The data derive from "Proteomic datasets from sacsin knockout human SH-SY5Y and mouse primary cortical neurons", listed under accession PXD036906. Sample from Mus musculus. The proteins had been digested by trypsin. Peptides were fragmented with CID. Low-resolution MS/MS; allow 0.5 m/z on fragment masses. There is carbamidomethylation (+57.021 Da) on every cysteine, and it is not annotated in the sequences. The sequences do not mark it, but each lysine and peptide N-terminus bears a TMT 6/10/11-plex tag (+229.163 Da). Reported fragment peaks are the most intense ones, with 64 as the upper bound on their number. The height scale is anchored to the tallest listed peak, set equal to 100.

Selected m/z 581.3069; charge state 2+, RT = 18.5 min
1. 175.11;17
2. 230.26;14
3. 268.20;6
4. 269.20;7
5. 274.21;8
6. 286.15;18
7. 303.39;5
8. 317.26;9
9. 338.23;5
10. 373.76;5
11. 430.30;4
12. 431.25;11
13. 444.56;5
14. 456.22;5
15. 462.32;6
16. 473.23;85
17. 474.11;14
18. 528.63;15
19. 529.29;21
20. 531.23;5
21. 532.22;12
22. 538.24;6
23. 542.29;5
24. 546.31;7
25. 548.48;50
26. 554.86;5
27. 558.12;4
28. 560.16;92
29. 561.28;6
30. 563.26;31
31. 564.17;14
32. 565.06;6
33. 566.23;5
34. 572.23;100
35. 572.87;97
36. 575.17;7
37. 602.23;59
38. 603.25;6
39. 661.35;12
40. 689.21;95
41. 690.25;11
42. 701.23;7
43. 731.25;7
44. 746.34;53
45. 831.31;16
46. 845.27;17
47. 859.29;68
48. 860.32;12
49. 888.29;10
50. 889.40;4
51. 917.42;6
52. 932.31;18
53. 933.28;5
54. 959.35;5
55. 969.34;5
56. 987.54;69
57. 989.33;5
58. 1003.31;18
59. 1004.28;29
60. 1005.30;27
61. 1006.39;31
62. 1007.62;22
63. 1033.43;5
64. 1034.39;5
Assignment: SNEEGIQR
Conf.: 99%
Next best: n/a
Modified residues: only the fixed ones
Chemical formula: C44[13C]4H81N14[15N]O18
Monoisotopic mass: 1160.5989 Da
Precursor mass error: +0.3 ppm
Intensity explained: 60%
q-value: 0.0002
Species: Mus musculus
Neutral mass: 1160.599 Da
Stretches of unproven order: none
Peaks accounted for: 572.23 precursor-H2O^2+ | 689.21 b4 | 560.16 b3 | 473.23 y4 | 987.54 b7 | 859.29 b6 | 602.23 y5 | 746.34 b5 | 286.15 y2-NH3 | 175.11 y1 | 845.27 y7 | 831.31 a6 | 474.11 y4 M+1 | 661.35 a4 | 860.32 b6 M+1 | 532.22 a3 | 431.25 b2 | 690.25 b4 M+1 | 317.26 b1 | 731.25 y6 | 561.28 b3 M+1 | 603.25 y5 M+1 | 542.29 b3-H2O | 969.34 b7-H2O | 456.22 y4-NH3